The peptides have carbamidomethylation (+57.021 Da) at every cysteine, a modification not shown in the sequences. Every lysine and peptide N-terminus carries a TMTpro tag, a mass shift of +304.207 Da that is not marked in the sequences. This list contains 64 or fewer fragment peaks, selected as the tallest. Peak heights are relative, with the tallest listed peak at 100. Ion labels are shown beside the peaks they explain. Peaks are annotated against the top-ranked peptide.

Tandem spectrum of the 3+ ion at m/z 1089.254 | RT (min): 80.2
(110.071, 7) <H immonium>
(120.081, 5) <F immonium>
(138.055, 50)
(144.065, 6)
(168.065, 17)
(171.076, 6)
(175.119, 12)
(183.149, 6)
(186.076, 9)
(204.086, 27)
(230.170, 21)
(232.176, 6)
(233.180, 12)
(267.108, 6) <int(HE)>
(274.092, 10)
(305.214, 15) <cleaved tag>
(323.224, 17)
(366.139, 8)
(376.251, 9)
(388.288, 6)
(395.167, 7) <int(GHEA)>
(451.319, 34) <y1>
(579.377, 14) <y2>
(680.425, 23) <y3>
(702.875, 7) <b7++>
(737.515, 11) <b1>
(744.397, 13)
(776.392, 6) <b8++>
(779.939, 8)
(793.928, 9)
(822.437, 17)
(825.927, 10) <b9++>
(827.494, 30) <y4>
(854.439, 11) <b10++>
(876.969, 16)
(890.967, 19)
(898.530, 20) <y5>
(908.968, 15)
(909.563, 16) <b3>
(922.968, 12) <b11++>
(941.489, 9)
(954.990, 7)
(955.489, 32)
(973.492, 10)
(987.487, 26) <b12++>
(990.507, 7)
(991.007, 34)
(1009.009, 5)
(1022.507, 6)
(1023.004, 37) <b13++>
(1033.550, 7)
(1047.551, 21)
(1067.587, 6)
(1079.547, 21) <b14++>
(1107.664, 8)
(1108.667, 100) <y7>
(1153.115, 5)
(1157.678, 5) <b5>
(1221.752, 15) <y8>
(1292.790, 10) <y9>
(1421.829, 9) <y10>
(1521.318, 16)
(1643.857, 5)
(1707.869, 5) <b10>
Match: KGDTFSCM(+15.99)VGHEALPLAFTQK, secure, 99%
Modifications: oxidation on M8 | Monoisotopic mass: 3264.7457 Da | Bonds covered: 16 of 20 | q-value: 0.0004

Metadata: The material is from Homo sapiens. Digestion of the proteins employed trypsin. The mass spectrometer used was Orbitrap Exploris 480, with HCD as the fragmentation method.